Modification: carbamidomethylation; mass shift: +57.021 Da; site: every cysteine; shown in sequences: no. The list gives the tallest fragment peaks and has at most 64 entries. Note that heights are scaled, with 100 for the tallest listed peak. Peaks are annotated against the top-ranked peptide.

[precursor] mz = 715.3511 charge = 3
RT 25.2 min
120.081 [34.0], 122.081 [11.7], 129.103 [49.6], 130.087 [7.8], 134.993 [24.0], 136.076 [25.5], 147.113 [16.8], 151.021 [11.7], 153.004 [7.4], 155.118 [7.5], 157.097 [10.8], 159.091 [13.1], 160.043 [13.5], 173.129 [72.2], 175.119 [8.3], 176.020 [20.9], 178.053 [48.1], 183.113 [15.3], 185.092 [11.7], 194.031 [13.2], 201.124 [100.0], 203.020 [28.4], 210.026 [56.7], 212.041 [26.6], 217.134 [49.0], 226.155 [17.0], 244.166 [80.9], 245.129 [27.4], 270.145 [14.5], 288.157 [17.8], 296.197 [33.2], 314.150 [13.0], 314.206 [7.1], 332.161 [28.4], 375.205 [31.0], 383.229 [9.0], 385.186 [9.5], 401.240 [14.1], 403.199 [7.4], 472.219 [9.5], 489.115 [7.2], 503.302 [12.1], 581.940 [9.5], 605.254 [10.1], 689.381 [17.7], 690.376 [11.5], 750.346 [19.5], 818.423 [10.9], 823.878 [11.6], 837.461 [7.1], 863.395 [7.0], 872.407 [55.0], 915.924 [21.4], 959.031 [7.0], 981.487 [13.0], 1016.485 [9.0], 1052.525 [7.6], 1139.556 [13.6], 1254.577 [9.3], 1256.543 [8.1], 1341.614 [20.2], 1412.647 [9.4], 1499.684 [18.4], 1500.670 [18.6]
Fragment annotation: y1 (147.113), y2 (244.166), y3 (375.205), y4 (503.302), y5 (689.381), y6 (818.423), y7 (981.487), y8 (1052.525), y9 (1139.556), y10 (1254.577), y11 (1341.614), y12 (1412.647), y13 (1499.684), y13 2+ (750.346), y14 2+ (823.878), y15 2+ (872.407), y16 2+ (915.924), b2 (201.124), b3 (314.206), b4 (401.240), y1-H2O (129.103), y1-NH3 (130.087), y2-H2O (226.155), y15-H2O 2+ (863.395), b2-H2O (183.113), b3-H2O (296.197), b4-H2O (383.229), a2 (173.129), internal-SP-CO (157.097), internal-SP (185.092), internal-PF-CO (217.134), internal-PF (245.129), internal-SLS-H2O (270.145), internal-SLS (288.157), internal-SPF-H2O (314.150), internal-SPF (332.161), internal-PFSA (403.199), internal-PFSASD (605.254), immonium F (120.081), immonium Y (136.076), immonium W (159.091)
Rank 1: ISLSPFSASDSAYEWKMPK
Match probability: 99%
Competing matches: none
PTMs: none | Explained intensity: 72% | Cleavages seen: 17 of 18 | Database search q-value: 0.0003 | Measured neutral mass: 2143.031 Da | Residues whose order the peaks leave open: I1-S2

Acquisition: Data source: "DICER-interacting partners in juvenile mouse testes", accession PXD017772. Sampled organism(s): Mus musculus. The sample: material: testis lysate; time: 17-18 days postpartum; treatment: anti-DICER immunoprecipitation; extract: immunoprecipitate, on-bead trypsin digest. Digestion was done with trypsin. Instrument used: Q Exactive HF-X. Fragmentation used: HCD.